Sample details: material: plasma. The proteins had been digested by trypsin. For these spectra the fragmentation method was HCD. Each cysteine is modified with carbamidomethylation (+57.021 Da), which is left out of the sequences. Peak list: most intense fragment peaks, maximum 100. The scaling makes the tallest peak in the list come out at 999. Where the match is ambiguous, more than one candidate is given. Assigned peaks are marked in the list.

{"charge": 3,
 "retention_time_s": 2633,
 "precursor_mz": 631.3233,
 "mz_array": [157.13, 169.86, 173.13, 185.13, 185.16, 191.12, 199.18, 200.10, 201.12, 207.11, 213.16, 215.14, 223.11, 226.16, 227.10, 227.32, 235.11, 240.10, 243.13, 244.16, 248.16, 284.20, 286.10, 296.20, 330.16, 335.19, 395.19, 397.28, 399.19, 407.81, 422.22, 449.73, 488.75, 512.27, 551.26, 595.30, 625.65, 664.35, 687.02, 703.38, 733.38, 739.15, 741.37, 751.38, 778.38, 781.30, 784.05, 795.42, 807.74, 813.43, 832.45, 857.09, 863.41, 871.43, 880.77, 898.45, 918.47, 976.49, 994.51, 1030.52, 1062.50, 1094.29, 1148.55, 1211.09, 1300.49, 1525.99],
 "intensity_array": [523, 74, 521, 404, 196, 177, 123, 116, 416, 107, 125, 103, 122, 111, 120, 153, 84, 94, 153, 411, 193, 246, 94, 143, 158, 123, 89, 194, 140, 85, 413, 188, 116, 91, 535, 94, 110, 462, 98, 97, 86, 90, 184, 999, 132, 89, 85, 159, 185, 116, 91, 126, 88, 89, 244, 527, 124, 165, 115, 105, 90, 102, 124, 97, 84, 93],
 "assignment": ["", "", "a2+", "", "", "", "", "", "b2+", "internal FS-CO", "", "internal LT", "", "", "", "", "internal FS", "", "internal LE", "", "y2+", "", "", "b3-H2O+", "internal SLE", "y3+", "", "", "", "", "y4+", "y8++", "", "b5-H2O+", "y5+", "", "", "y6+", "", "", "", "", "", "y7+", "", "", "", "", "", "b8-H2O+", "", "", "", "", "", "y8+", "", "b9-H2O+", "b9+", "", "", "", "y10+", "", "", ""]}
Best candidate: LSLESLTSYFSIESSTK - 0.99
Modified residues: none | Calculated mass: 1890.9462 Da | Precursor error: +1.0 ppm | Explained intensity: 47% | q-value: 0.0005 | Observed mass: 1890.948 Da | Order not shown by the fragments: L1-S2, L3-T7, S8-Y9, T16-K17